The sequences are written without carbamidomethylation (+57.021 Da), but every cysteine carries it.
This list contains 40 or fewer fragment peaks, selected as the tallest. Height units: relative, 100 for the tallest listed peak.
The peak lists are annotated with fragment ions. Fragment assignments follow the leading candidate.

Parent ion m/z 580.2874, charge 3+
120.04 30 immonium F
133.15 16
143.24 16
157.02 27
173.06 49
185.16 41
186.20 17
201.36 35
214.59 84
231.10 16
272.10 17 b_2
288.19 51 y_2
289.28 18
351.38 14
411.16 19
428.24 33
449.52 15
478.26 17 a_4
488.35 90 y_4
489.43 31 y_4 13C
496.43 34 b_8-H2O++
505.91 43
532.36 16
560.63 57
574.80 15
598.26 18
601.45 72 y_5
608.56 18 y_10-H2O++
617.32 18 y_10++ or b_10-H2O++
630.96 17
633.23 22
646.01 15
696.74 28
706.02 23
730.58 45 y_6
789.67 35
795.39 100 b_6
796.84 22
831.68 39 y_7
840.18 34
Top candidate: DRSFCELTEIAELR
Confidence: confident
Lower-ranked matches: none in contention
PTMs: only the fixed ones
Chemical formula: C73H119N21O26S
Theoretical neutral mass: 1737.8356 Da
Cleavages seen: 7 of 13
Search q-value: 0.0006
Stretches of unproven order: D1-R2, S3-E6, A11-E12, L13-R14

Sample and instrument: Sample organism: Methylorubrum extorquens PA1. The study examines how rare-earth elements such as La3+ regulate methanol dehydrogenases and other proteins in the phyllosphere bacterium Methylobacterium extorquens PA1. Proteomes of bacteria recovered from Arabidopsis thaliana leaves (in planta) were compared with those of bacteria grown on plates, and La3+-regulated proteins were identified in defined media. Conditions of this sample: strain: PA1; material: bacterial cells. The protease here was trypsin. The instrument was Orbitrap Fusion, and the fragmentation method was HCD. MS2 resolution: low (0.5 m/z tolerance).